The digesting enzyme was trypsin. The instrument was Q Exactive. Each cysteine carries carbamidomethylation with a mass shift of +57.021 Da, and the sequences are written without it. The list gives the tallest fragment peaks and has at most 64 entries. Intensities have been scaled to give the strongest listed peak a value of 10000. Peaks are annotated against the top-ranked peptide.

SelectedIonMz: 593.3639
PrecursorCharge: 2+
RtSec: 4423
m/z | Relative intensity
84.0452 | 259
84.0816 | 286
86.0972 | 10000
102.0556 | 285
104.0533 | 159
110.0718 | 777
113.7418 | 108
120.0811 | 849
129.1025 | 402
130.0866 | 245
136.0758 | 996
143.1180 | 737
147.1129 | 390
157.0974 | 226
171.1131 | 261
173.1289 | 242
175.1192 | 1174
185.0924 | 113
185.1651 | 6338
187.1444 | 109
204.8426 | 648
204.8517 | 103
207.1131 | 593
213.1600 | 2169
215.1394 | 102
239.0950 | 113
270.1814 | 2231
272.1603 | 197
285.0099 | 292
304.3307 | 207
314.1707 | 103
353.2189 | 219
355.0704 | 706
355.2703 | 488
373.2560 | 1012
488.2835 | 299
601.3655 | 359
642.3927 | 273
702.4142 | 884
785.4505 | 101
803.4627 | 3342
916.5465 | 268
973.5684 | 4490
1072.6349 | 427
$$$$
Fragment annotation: y1 +R (175.1192) | y3 +VV (373.2560) | y4 +D (488.2835) | y5 +L (601.3655) | y6 +T (702.4142) | y7 +T (803.4627) | y8 +I (916.5465) | y9 +G (973.5684) | y10 +V (1072.6349) | b2 +IV (213.1600) | b3 +G (270.1814) | y7-H2O (785.4505) | a2 (185.1651) | int. VG-CO (129.1025) | int. GI-CO (143.1180) | int. VG (157.0974) | int. GI (171.1131) | int. IT-CO (187.1444) | int. IT (215.1394) | int. GIT (272.1603) | int. DVV (314.1707) | imm. L/I (86.0972)
Top hit: IVGITTLDVVR
How sure: 99%
Chemical formula: C53H96N14O16 | Calculated mass: 1184.7129 Da | Precursor mass error: +0.3 ppm | Matched intensity: 81% | Bond coverage: 9 of 10 | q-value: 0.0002